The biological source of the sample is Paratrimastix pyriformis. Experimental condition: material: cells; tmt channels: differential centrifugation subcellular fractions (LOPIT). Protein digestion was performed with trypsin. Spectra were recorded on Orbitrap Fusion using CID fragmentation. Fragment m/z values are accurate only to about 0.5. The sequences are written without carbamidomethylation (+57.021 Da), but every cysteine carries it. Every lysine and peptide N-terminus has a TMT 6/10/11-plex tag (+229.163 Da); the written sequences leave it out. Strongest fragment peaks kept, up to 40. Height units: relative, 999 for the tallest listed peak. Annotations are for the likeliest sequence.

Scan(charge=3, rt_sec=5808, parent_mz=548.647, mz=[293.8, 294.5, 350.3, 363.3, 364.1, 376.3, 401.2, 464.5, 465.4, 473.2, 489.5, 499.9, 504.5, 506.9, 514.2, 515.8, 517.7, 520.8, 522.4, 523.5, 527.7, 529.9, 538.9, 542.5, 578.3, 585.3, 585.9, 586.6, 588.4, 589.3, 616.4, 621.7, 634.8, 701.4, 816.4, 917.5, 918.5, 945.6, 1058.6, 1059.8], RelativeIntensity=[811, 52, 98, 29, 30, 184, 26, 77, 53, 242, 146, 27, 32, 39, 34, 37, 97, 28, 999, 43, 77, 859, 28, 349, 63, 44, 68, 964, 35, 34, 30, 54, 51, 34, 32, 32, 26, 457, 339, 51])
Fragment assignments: 293.8 -> y(3)++, 350.3 -> y(4)++, 376.3 -> y(1), 489.5 -> y(2), 529.9 -> b(7)++, 586.6 -> y(3), 701.4 -> b(4), 816.4 -> b(5), 945.6 -> b(6), 1058.6 -> b(7), 1059.8 -> b(7) M+1
ID: EVNEDELPLK
Match probability: 99%
Other candidates: -
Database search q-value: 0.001
Protein: Splicing factor 3B subunit 1 (PAPYR_8984, A0ABQ8UEZ7)
Residues: 21-30
Protein's organism: Paratrimastix pyriformis
Observed mass: 1642.919 Da